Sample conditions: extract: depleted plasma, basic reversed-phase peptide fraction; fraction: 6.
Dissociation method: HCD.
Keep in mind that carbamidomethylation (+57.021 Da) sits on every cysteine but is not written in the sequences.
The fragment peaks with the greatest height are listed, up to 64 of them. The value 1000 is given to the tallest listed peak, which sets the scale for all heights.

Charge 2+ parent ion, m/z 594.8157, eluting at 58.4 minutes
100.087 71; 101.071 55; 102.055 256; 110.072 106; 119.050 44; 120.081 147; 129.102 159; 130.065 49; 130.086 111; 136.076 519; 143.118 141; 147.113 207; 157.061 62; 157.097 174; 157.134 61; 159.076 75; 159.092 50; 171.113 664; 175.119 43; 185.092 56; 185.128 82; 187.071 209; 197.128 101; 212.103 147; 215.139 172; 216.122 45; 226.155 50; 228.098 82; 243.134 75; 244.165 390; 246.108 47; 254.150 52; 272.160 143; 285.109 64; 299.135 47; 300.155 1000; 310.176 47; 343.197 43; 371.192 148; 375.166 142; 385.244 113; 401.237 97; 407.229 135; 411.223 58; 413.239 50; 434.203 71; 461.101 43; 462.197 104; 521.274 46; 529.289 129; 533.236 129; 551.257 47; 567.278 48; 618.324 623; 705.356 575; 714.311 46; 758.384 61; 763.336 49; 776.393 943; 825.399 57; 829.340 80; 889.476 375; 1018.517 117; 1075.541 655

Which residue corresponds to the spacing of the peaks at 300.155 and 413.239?
The gap amounts to 113.084; the matching residue is leucine or isoleucine (L/I) at residue mass 113.084.

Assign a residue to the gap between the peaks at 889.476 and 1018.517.
The residue matching the gap of 129.041 is glutamate (E), residue mass 129.043.

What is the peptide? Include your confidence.
IGEIASPNYPK
Confidence: 99%
Other possibilities: -

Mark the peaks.
147.113 y1, 244.165 y2, 407.229 y3, 521.274 y4, 618.324 y5, 705.356 y6, 776.393 y7, 889.476 y8, 1018.517 y9, 1075.541 y10, 171.113 b2, 300.155 b3, 413.239 b4, 129.102 y1-H2O, 130.086 y1-NH3, 226.155 y2-H2O, 758.384 y7-H2O, 143.118 a2, 272.160 a3, 385.244 a4, 157.097 internal SP-CO, 157.134 internal IA-CO, 159.076 internal AS, 185.092 internal SP, 185.128 internal IA, 187.071 internal GE, 212.103 internal PN, 215.139 internal EI-CO, 243.134 internal EI, 299.135 internal SPN, 371.192 internal GEIA, 375.166 internal PNY, 462.197 internal SPNY, 102.055 imm E, 136.076 imm Y

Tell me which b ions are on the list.
b2, b3 and b4.

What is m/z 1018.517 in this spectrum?
The identity of the m/z 1018.517 peak is y9: the last 9 residues (EIASPNYPK), charge 1+.

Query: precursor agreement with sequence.
The calculated m/z is 594.8166, so the error is -1.5 ppm.